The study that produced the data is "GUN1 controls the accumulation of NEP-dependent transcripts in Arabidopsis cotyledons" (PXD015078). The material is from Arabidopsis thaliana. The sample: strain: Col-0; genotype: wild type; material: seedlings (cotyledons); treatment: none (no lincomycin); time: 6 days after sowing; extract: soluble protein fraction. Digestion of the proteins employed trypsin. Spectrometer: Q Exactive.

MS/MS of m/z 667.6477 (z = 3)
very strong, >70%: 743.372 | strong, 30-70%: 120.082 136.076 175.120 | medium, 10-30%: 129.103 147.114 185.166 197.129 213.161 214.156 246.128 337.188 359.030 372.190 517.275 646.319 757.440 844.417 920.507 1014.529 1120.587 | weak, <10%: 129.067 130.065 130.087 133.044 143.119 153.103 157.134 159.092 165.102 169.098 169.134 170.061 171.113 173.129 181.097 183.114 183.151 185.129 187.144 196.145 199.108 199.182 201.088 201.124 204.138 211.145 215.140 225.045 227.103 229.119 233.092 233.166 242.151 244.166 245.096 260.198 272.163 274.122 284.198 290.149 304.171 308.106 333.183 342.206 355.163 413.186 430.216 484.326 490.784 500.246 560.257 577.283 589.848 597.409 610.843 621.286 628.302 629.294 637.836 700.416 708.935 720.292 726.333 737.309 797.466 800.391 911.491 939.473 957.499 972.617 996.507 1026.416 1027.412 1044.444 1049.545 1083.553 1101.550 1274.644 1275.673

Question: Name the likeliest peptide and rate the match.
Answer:
#1 QIGMFC[Carbamidomethyl]YSGLTPEQVDR | almost certain, 99%

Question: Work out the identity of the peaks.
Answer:
- 743.372: y6
- 120.082: imm F
- 136.076: imm Y
- 175.120: y1
- 372.190: y6^2
- 844.417: y7
- 646.319: y5
- 517.275: y4
- 1014.529: y9
- 197.129: internal LT-H2O
- 214.156: a2
- 242.151: b2
- 133.044: imm C(cam)
- 413.186: b4-NH3
- 227.103: internal PE
- 560.257: b5-NH3
- 215.140: internal LT
- 171.113: internal IG
- 355.163: internal PEQ
- 199.108: internal TP
- 1101.550: y10
- 143.119: internal IG-CO
- 628.302: y5-H2O
- 1083.553: y10-H2O
- 720.292: b6-NH3
- 629.294: y5-NH3
- 187.144: internal LT-CO
- 430.216: b4
- 1027.412: b9-NH3
- 577.283: b5
- 737.309: b6
- 1026.416: b9-H2O
- 996.507: y9-H2O
- 308.106: internal FC[Carbamidomethyl]
- 181.097: internal TP-H2O
- 500.246: y4-NH3
- 272.163: internal GLT
- 290.149: y2
- 957.499: y8
- 1044.444: b9

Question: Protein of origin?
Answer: Aspartate aminotransferase, mitochondrial (ASP1, P46643), residues 375 to 391 (shared; other genes: 3).

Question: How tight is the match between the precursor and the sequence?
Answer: theoretical_mz=667.6450; error=+4.0 ppm.